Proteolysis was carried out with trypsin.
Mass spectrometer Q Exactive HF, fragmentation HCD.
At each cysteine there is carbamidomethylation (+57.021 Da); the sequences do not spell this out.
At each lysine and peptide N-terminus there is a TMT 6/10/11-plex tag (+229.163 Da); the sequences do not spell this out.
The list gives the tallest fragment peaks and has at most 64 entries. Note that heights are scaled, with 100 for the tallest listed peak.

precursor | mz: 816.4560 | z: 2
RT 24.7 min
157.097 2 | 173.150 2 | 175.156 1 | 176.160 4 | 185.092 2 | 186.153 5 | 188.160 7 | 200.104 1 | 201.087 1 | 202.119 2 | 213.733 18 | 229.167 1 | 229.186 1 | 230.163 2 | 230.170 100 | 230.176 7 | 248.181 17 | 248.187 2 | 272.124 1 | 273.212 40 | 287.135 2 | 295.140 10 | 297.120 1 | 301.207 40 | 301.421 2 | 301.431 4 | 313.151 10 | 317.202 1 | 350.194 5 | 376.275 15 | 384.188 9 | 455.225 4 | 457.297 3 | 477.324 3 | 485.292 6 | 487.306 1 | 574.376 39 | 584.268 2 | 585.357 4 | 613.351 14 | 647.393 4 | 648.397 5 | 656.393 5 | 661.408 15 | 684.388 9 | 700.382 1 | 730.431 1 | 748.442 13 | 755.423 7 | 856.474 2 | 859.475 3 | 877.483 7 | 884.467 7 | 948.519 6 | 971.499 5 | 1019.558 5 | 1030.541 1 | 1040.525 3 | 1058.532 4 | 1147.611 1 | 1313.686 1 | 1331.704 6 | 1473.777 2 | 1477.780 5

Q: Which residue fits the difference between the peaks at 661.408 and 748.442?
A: The distance between the peaks is 87.034, which fits the residue mass of serine (S), 87.032.

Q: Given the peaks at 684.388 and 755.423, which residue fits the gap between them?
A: Subtraction gives 71.035, which matches the residue mass of alanine (A) (71.037).

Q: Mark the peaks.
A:
y1: 376.275
y2: 477.324
y3: 574.376
y4: 661.408
y5: 748.442
y6: 877.483
y7: 948.519
y8: 1019.558
y9: 1147.611
y11: 1331.704
b1: 301.207
b3: 485.292
b4: 613.351
b5: 684.388
b6: 755.423
b7: 884.467
b8: 971.499
b9: 1058.532
y5-18: 730.431
y6-18: 859.475
y11-18: 1313.686
b9-18: 1040.525
a1: 273.212
a3: 457.297
a4: 585.357
a5: 656.393
a7: 856.474
a9: 1030.541
PS-28 internal: 157.097
PS internal: 185.092
QA internal: 200.104
AE internal: 201.087
AAE internal: 272.124
SQA internal: 287.135
PSQ-18 internal: 295.140
PSQ internal: 313.151
PSQA internal: 384.188
PSQAA internal: 455.225
PSQAAE internal: 584.268
whole tag: 230.170

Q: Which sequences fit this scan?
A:
* APSQAAESSPTK 99%